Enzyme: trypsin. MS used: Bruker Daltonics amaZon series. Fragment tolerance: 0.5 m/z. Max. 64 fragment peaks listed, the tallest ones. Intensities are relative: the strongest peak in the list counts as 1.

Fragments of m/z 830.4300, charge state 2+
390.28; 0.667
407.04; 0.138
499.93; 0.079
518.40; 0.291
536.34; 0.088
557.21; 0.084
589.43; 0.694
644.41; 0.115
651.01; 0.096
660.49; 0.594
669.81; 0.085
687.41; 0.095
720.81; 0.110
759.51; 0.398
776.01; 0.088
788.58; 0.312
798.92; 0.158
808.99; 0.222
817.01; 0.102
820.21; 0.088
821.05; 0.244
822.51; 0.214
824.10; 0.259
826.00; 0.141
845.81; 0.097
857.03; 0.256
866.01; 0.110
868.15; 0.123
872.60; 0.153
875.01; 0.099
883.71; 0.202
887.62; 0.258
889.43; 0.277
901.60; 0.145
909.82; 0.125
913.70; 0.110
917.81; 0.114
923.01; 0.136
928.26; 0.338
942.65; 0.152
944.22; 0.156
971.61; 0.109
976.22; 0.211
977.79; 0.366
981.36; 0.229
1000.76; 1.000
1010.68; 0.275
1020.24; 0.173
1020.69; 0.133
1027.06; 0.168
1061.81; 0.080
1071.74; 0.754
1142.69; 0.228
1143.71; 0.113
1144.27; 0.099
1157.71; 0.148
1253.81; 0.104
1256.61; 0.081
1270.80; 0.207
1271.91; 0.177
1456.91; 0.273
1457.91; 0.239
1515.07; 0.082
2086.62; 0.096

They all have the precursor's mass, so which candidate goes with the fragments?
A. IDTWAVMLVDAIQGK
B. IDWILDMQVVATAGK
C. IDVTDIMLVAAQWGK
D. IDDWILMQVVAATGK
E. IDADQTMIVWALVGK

Answer C: IDVTDIMLVAAQWGK. b and y ions with a match: 3 for A, 2 for B, 13 for C, 2 for D and 2 for E.

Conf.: 0.99
Fragment ions: y3+ = 390.28; y4+ = 518.40; y5+ = 589.43; y6+ = 660.49; y7+ = 759.51; b7+ = 788.58; y8+ = 872.60; b8+ = 901.60; b9+ = 1000.76; b10+ = 1071.74; b11+ = 1142.69; b11+ 13C = 1143.71; b12-NH3+ = 1253.81; b12+ = 1270.80; b12+ 13C = 1271.91; b13+ = 1456.91; b13+ 13C = 1457.91